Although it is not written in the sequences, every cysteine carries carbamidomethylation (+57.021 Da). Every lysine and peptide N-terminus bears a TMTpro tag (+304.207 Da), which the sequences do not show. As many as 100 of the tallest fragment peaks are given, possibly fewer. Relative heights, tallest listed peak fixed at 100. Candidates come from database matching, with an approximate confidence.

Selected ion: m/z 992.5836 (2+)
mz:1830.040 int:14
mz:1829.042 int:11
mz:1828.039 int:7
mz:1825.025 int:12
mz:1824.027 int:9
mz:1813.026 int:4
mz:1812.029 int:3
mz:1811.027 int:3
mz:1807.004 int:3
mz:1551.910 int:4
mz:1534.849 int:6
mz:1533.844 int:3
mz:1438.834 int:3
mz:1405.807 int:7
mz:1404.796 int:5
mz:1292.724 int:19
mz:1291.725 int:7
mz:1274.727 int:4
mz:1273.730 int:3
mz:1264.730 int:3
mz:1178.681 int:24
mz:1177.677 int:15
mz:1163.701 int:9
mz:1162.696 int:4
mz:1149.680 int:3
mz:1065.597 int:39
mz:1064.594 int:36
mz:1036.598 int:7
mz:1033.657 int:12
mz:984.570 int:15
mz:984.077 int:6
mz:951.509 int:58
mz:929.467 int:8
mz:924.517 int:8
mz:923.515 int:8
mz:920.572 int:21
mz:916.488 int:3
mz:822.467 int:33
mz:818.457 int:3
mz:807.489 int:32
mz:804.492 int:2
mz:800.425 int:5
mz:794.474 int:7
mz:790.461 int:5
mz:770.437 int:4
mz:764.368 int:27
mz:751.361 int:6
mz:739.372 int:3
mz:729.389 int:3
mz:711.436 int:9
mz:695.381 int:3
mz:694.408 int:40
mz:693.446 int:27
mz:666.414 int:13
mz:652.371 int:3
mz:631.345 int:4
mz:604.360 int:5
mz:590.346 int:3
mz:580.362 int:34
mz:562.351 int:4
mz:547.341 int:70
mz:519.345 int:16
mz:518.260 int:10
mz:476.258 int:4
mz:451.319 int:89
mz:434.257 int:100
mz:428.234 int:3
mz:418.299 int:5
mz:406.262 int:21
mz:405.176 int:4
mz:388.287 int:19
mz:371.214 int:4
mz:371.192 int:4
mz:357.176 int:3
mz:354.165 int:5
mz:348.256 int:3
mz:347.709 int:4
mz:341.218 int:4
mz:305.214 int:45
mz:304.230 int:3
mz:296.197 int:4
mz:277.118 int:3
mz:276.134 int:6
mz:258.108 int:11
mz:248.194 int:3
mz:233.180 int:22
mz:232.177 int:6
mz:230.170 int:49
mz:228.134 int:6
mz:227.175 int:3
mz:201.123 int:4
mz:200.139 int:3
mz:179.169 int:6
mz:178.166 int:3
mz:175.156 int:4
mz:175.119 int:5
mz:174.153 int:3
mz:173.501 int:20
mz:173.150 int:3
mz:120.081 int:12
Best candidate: ELFQELLNLEK
Conf.: 0.99
PTMs: only the fixed ones
Elemental formula: C79[13C]14H152N16[15N]4O26
Error: -0.6 ppm
Intensity explained: 66%
Peak identities: 120.081 is Imm-F, 200.139 is internal-LN-CO, 227.175 is internal-LL, 228.134 is internal-LN, 258.108 is internal-QE, 276.134 is internal-FQ, 305.214 is whole tag, 341.218 is internal-LLN, 357.176 is internal-NLE, 371.192 is internal-QEL, 405.176 is internal-FQE, 406.262 is a1+, 434.257 is b1+, 451.319 is y1+, 518.260 is internal-LFQE, 519.345 is a2+, 547.341 is b2+, 562.351 is y2-H2O+, 580.362 is y2+, 666.414 is a3+, 693.446 is y3+, 694.408 is b3+, 790.461 is y4-NH3+, 794.474 is a4+, 807.489 is y4+, 822.467 is b4+, 920.572 is y5+, 923.515 is a5+, 924.517 is a5+ iso1, 951.509 is b5+, 984.077 is precursor-NH3++, 1033.657 is y6+, 1036.598 is a6+, 1064.594 is b6+, 1065.597 is b6+ iso1, 1149.680 is a7+, 1162.696 is y7+, 1177.677 is b7+, 1291.725 is b8+, 1404.796 is b9+, 1405.807 is b9+ iso1, 1533.844 is b10+

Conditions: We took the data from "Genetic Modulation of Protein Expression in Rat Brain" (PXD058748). Organism: Rattus norvegicus. Sample conditions: material: whole brain. Protease for the digest: trypsin. Mass spectrometer Orbitrap Fusion, fragmentation HCD.